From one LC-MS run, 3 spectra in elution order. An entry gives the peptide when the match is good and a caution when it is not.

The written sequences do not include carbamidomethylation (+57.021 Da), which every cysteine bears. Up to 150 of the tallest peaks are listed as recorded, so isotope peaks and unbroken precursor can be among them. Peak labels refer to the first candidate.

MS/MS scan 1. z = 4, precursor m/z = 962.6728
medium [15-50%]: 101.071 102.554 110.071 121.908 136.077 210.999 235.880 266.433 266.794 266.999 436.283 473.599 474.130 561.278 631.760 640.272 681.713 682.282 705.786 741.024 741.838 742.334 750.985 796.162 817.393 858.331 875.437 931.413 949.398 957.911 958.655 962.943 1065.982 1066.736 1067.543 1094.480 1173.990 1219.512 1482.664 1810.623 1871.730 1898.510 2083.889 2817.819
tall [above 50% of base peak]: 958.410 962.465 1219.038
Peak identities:
mz,ion
561.278,y5
817.393,y7
931.413,y8
1094.480,y9
1482.664,y12
741.838,y12²⁺
1219.038,y20²⁺
858.331,b7
640.272,b10²⁺
705.786,b11²⁺
631.760,b10-NH3²⁺
1173.990,b19-H2O²⁺
101.071,a1
957.911,parent-H2O⁴⁺
110.071,imm(H)
136.077,imm(Y)
742.334,y12²⁺ isotope
Sequence: QDQQQDDRQHMPAQEYHQTPQYYNQQGNQSR at M+1 (prob. 0.60); alternatively none of these (prob. 0.40)

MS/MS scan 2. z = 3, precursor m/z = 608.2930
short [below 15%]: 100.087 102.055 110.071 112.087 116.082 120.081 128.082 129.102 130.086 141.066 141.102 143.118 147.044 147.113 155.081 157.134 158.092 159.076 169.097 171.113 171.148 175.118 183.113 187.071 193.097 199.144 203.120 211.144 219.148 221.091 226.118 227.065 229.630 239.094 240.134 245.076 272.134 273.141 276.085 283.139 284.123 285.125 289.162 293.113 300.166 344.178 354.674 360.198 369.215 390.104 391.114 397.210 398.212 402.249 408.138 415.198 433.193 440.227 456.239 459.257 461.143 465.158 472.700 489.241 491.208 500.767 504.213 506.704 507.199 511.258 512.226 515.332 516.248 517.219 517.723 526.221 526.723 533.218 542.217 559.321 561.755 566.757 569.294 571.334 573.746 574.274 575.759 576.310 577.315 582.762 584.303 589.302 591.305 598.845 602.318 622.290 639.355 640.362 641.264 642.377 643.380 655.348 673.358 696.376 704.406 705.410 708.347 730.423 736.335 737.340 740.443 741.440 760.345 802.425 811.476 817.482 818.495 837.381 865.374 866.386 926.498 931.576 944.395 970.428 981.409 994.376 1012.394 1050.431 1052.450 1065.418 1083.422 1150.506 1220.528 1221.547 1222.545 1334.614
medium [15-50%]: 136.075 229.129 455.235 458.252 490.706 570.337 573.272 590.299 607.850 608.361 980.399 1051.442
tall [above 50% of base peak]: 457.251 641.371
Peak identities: nothing assigned
Sequence: no confident match

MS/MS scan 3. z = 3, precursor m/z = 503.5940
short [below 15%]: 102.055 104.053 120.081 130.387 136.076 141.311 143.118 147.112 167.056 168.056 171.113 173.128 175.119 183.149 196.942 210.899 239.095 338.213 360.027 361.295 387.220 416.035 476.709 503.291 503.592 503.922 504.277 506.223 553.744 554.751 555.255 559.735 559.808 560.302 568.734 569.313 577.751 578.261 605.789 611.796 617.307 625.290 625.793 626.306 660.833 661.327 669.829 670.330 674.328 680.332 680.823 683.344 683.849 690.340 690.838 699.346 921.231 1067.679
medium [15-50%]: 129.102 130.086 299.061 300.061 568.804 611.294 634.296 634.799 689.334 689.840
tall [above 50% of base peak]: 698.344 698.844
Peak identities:
mz,ion
147.112,y1
568.804,y9²⁺
669.829,y11²⁺
698.344,y12²⁺
171.113,b2
129.102,y1-H2O
130.086,y1-NH3
617.307,y10-H2O²⁺
660.833,y11-H2O²⁺
689.334,y12-H2O²⁺
143.118,a2
503.592,parent³⁺
503.922,parent³⁺ isotope
670.330,y11²⁺ isotope
689.840,y12-H2O²⁺ isotope
690.340,y12-H2O²⁺ 2nd isotope
690.838,y12-H2O²⁺ 3rd isotope
698.844,y12²⁺ isotope
699.346,y12²⁺ 2nd isotope
Sequence: LGSDWLLESPILK with a calcium ion in place of two protons (+37.947 Da) (unlocalised) (prob. 0.30); alternatively none of these (prob. 0.70)

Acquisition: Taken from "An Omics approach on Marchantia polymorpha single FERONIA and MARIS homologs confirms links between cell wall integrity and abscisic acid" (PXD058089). The sample under study is from Marchantia polymorpha. Recorded for this sample: run type: fraction series; material: thallus with rhizoids; pooled conditions: Tak-1, Tak-2, Mpfer-1, Mpmri-1; extract: strong cation exchange fractionation; fraction: SCX fraction 8. Proteins were cut into peptides with trypsin. Instrument: Q Exactive Plus; fragmentation: HCD.